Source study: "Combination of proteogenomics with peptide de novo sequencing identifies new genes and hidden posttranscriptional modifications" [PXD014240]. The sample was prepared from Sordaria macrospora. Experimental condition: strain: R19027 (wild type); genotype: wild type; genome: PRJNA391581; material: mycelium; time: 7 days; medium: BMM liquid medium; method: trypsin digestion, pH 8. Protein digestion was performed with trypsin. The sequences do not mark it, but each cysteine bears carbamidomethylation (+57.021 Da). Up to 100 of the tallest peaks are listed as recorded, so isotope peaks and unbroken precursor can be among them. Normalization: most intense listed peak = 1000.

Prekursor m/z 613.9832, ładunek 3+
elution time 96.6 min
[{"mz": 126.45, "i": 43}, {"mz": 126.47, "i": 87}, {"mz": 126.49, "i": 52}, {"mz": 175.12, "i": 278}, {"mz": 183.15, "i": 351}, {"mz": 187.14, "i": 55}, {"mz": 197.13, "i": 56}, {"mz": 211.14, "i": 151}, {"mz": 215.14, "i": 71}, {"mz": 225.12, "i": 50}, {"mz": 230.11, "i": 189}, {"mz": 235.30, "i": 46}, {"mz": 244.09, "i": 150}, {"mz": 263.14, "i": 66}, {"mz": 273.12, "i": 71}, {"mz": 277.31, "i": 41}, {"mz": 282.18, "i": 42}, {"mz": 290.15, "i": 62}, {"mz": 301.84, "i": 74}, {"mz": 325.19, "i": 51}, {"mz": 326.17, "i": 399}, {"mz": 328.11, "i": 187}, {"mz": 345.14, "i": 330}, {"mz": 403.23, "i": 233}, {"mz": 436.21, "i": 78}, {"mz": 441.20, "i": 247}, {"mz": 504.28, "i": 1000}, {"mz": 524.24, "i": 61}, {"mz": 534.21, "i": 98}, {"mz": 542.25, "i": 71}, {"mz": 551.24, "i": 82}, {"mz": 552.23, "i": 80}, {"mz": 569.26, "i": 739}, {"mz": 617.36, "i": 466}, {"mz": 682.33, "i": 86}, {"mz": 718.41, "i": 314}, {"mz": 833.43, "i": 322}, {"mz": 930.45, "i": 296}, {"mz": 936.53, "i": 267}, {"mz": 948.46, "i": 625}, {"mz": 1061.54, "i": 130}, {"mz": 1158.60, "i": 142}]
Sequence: (pyro)-QLTQDLPIDDTLTLDR
Posterior probability: 0.99
Modified residues: cyclisation to pyroglutamate on the N-terminus; Calculated mass: 1838.9262 Da; Precursor error: +0.9 ppm; Bonds covered: 13 of 15; From protein: Alkaline phosphatase (SMACR_01952, A0A8S8ZLL2); Position in protein: 117-132; Organism: Sordaria macrospora; Precursor neutral mass: 1838.928 Da; Residues the ladder does not order: Q1-L2, Q4-D5
Peak assignments: y4 at 504.28 | b5 at 569.26 | y8 at 948.46 | y5 at 617.36 | b3 at 326.17 | int. LP-CO at 183.15 | int. TQD at 345.14 | y7 at 833.43 | y6 at 718.41 | y8-H2O at 930.45 | y1 at 175.12 | int. PIDD at 441.20 | y3 at 403.23 | int. TQ at 230.11 | int. LP at 211.14 | int. QD at 244.09 | y10 at 1158.60 | y9 at 1061.54 | b6 at 682.33 | b5-H2O at 551.24 | b5-NH3 at 552.23 | b4-H2O at 436.21 | int. LT at 215.14 | int. PIDDT at 542.25 | y2-NH3 at 273.12 | y2 at 290.15 | a2 at 197.13 | int. LT-CO at 187.14 | b2 at 225.12